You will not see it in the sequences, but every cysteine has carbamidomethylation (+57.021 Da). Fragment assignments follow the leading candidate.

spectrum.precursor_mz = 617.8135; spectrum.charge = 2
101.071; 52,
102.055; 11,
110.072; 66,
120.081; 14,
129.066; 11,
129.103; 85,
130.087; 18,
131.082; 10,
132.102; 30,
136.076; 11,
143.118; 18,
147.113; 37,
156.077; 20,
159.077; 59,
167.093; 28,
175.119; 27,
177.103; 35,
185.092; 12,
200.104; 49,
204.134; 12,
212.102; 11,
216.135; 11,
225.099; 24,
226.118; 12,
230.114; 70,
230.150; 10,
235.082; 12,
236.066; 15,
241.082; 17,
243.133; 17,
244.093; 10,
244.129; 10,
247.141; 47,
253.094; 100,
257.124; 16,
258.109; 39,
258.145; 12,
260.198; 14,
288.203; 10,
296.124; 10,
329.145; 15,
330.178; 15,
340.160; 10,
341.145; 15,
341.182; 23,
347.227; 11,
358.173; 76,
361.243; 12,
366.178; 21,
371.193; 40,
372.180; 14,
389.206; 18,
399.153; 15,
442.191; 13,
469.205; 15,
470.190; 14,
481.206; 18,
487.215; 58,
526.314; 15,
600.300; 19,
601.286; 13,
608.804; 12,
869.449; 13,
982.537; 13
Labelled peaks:
b2+	253.094
y1-H2O+	129.103
imm H	110.072
y1+	147.113
a2+	225.099
b3+	366.178
b4+	481.206
y1-NH3+	130.087
y4+	526.314
y7+	869.449
y8+	982.537
b2-H2O+	235.082
precursor-H2O++	608.804
Putative peptide: DHLDIDHNKK (prob. 99%)
Modifications: none
Formula: C52H83N17O18
Monoisotopic mass: 1233.6102 Da
Precursor mass error: +1.8 ppm
Intensity explained: 28%
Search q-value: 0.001
Protein: Filaggrin (FLG, P20930)
Taxon: Homo sapiens
Measured neutral mass: 1233.612 Da
Peptide ends: one end was not made by the enzyme

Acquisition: The sample was sourced from Homo sapiens. The study evaluates tape stripping of the stratum corneum as a non-invasive way to profile the skin proteome in actinic keratosis. Tape strips from lesional and normal skin of five patients were analysed by label-free LC-MS/MS, each in two technical replicate injections. The sample: material: skin stratum corneum (tape strip); clinical group: actinic keratosis lesion. Protease for the digest: trypsin. Instrument = Q Exactive; fragmentation = HCD.